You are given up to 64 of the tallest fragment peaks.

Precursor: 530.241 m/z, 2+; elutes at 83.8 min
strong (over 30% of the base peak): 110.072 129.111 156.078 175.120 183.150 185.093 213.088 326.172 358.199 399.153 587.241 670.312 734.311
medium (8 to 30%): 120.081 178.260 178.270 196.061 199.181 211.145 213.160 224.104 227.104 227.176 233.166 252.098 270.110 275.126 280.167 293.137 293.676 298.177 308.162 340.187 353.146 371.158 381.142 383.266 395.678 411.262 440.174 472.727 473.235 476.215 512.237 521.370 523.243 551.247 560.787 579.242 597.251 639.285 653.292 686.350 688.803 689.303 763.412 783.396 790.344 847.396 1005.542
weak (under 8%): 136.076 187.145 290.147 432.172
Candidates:
#1 DPIFFM[+15.9949]HH (confident)
Modifications: oxidation on M6
Elemental formula: C50H66N12O12S
Calculated mass: 1058.4644 Da
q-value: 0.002
Protein match: Monophenol monooxygenase protein (RHE_PD00076, Q8KIL0)
Position in protein: 341-348
Species: Rhizobium etli
Observed mass: 1058.467 Da
Peak identities: imm. H 110.072 | imm. F 120.081 | y1 156.078 | a2 185.093 | b2 213.088 | y2-H2O 275.126 | y2 293.137 | a3 298.177 | b3-H2O 308.162 | b3 326.172 | int(FM[+15.9949]H) 432.172 | y3 440.174 | y7 2+ 472.727 | y4-CH4SO 523.243 | int(FFM[+15.9949]H) 579.242 | y4 587.241 | y5-CH4SO 670.312 | y5 734.311 | y6-CH4SO 783.396 | y6 847.396

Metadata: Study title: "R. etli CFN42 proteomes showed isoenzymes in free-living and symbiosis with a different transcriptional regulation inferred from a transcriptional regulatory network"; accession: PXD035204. The sample was prepared from Rhizobium etli CFN 42. Conditions of this sample: strain: CFN42; material: bacteroids from root nodules; setting: symbiosis with Phaseolus vulgaris; time: 18 days post-inoculation. Protease used: trypsin. Tandem mass spectra were obtained on LTQ by means of HCD fragmentation.